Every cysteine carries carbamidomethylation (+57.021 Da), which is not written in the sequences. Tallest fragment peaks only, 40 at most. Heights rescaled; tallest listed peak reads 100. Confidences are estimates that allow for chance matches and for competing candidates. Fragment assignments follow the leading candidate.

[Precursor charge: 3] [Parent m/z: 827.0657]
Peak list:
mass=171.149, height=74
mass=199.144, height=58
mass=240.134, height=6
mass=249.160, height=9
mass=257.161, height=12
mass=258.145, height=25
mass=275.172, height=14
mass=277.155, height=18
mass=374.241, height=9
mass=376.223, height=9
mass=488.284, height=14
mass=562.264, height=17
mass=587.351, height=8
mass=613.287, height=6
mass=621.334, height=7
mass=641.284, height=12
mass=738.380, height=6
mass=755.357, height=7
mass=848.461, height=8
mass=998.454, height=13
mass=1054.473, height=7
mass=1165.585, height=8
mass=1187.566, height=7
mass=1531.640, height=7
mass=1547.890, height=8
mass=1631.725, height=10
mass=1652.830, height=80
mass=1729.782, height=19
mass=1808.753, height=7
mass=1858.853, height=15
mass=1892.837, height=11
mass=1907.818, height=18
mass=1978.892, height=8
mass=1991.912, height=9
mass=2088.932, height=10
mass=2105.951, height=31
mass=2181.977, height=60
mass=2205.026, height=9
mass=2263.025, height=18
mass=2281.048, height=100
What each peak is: y2 +QK at 275.17; y3 +V at 374.24; y4 +N at 488.28; y5 +V at 587.35; y10 at 1165.59; y14 at 1631.73; y16 +NL at 1858.85; y17++ +H at 998.45; y19 +GE at 2181.98; y20 +V at 2281.05; b2 +VV at 199.14; b6 at 621.33; b8 +NL at 848.46; b16 at 1729.78; b17 +Y at 1892.84; b18 +V at 1991.91; b19 +N at 2105.95; b20 +V at 2205.03; y2-H2O at 257.16; y2-NH3 at 258.15; y17-NH3 at 1978.89; y18-NH3++ at 1054.47; y20-H2O at 2263.03; b19-NH3 at 2088.93; a2 at 171.15
Assignment: VVVGEHNLSQNDGTEQYVNVQK with a sodium ion in place of a proton (+21.982 Da); the site is not settled
Confidence in the match: fairly confident, 90%
Other contenders: -
From protein: Chymotrypsin-like elastase family member 1 (Cela1, Q91X79) | Protein's organism: Mus musculus | Neutral mass: 2478.175 Da

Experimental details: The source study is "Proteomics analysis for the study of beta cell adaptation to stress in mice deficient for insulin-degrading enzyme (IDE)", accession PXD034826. Biological source: Mus musculus. Recorded for this sample: strain: NOD; material: pancreatic islets. Proteins were cut into peptides with trypsin. Measured on timsTOF. Fragment m/z values are singly charged equivalents where a charge could be assigned, and as recorded otherwise.